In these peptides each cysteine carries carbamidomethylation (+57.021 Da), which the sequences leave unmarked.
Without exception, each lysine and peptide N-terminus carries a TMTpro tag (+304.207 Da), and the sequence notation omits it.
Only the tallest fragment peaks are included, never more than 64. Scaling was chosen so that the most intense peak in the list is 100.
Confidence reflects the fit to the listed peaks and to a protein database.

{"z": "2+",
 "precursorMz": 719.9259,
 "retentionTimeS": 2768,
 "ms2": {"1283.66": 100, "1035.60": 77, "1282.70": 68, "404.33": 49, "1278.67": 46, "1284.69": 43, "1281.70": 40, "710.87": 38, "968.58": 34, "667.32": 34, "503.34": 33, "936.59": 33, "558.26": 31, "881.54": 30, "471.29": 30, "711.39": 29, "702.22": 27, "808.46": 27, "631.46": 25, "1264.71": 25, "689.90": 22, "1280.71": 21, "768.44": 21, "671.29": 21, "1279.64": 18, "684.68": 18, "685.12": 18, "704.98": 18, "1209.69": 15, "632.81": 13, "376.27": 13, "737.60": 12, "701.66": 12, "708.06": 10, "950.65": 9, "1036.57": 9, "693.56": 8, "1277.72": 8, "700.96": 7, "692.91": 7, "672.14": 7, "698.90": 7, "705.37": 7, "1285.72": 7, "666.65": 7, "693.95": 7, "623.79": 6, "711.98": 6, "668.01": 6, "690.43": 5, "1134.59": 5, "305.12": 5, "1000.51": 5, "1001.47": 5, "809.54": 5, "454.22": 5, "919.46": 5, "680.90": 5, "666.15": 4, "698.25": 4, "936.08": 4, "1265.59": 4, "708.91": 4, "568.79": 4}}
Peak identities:
1035.60  y9
404.33  b1
710.87  parent-H2O 2+
968.58  b6
503.34  b2
936.59  y8
558.26  y5
881.54  b5
471.29  y4
808.46  y7
631.46  b3
1264.71  b9
768.44  b4
671.29  y6
376.27  a1
950.65  b6-H2O
1036.57  y9 iso1
672.14  y6 iso1
809.54  y7 iso1
454.22  y4-NH3
919.46  y8-NH3
1265.59  b9 iso1
568.79  b8 2+
Assignment: VVQHLSPAQR
Match confidence: very strong
PTMs: only the fixed ones
Theoretical neutral mass: 1437.8377 Da
Precursor error: -0.3 ppm
Intensity explained: 44%
Protein match: Amidase (KY5_2970, A0A291Q8V3)
Position in protein: 321-330
Order not shown by the fragments: P7-A8

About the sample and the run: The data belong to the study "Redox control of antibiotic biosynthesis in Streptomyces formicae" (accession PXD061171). Biological source: Streptomyces formicae. Sample details: material: whole-cell biomass; medium: SFM agar; time: 5 days growth. For digestion, trypsin was used. Instrument: Orbitrap Eclipse, CID. Fragment masses are of low resolution, good to about 0.5 m/z.